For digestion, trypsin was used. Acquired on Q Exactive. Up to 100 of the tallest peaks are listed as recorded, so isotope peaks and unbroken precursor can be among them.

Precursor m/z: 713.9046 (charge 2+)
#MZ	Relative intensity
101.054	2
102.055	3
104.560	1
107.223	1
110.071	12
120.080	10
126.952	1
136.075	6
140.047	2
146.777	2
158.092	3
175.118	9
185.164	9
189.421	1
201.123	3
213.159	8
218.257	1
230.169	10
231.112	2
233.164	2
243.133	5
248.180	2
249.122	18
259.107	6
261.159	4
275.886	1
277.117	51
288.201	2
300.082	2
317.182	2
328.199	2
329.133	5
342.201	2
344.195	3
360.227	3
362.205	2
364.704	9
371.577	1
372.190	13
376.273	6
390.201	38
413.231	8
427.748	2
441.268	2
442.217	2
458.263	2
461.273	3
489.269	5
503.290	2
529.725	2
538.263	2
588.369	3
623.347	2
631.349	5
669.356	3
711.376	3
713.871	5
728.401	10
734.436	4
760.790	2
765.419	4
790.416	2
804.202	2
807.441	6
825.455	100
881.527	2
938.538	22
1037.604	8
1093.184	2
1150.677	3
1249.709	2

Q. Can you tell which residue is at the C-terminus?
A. The residue is arginine (R).

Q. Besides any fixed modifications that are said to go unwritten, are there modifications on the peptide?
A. No, none to report.

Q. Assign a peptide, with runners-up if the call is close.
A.
1) EFLVIPPGATNLR | confident, 99%

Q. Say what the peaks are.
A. {"102.055": "a1", "120.080": "F immonium", "158.092": "y1-NH3", "175.118": "y1", "185.164": "LV-CO internal", "213.159": "LV internal", "233.164": "FL-CO internal", "249.122": "a2", "259.107": "b2-H2O", "261.159": "FL internal", "277.117": "b2", "288.201": "y2", "360.227": "FLV internal", "362.205": "a3", "364.704": "y7++", "372.190": "b3-H2O", "390.201": "b3", "413.231": "y8++", "461.273": "a4", "489.269": "b4", "503.290": "y4", "538.263": "PPGATN internal", "631.349": "y6", "711.376": "y7-NH3", "728.401": "y7", "807.441": "y8-H2O", "825.455": "y8", "938.538": "y9", "1037.604": "y10"}

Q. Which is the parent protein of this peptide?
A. PLAC domain-containing protein (NEMVEDRAFT_v1g99266, A7RZX8), residues 138 to 150.

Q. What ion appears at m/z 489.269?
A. m/z 489.269 is assigned as b4, that is, the first 4 residues (EFLV), charge 1+.